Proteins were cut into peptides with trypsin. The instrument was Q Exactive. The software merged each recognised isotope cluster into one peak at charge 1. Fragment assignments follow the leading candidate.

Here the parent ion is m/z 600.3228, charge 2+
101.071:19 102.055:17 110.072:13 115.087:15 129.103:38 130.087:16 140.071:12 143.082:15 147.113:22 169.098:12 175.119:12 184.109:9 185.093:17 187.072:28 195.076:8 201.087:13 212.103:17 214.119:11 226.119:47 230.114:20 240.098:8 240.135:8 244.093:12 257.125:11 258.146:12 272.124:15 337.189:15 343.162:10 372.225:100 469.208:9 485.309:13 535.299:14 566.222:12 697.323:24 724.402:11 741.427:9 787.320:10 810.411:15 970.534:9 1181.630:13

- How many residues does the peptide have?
  Residue count: 10.

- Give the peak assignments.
  y1 (147.113), y3 (372.225), y4 (485.309), y6 (741.427), y8 (970.534), b2 (230.114), y1-H2O (129.103), y1-NH3 (130.087), y2-NH3 (258.146), y6-NH3 (724.402), b2-H2O (212.103), b6-H2O (697.323), b7-H2O (810.411), a1 (101.071), PQ internal (226.119), QQ internal (257.125)

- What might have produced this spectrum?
  QTTQQQLPQK (confidence 99%)

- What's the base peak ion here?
  You are looking at y3 at m/z 372.225, which corresponds to the last 3 residues (PQK), charge 1+.

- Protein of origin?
  Splicing factor 3A subunit 1 (SF3A1, Q15459), residues 122 to 131.